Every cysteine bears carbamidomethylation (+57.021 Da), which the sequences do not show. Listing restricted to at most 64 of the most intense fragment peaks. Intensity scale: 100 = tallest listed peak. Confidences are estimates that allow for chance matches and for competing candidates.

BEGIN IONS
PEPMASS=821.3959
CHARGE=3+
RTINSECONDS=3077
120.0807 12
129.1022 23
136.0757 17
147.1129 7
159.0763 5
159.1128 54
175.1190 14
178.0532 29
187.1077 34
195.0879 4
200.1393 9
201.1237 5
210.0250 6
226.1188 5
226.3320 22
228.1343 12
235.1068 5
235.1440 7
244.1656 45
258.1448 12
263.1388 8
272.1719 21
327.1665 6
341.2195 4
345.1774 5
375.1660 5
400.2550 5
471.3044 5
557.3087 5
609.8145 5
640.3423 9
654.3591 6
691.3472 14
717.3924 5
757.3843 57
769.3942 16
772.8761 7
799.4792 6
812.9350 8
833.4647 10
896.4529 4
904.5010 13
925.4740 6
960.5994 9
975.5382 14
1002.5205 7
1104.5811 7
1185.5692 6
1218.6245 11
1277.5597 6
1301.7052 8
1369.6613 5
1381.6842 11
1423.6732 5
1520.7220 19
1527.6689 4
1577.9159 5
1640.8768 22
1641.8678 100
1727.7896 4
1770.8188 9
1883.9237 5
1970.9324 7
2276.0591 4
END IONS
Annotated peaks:
147.11  y1 +K
244.17  y2 +P
400.26  y4 +GV
1185.57  y11
1423.67  y13 +HT
1520.72  y14 +P
1770.82  y16 +YS
1970.93  y18 +SI
2276.06  y21 +ASF
187.11  b2 +SV
258.14  b3 +A
345.18  b4 +S
129.10  y1-18
327.17  b4-18
159.11  a2
120.08  imm F
136.08  imm Y
Peptide: SVASFSIYSPHTGHQGYQDGVPK, probability 99%
Mods: none
Elemental formula: C110H160N30O35
Calculated monoisotopic mass: 2461.1662 Da
Precursor mass error: -0.1 ppm
Explained intensity: 33%
Bond coverage: 11 of 22
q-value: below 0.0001
Stretches of unproven order: S1-V2, S6-I7, Y8-S9, H11-T12, G13-D19, G20-V21

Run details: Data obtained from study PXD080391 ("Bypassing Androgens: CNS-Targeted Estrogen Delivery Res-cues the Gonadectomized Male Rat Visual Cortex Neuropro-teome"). The sample was prepared from Rattus norvegicus. Recorded for this sample: strain: Brown Norway; material: visual cortex. The proteins were cleaved with trypsin. The experiment used Orbitrap Exploris 480 as its mass spectrometer.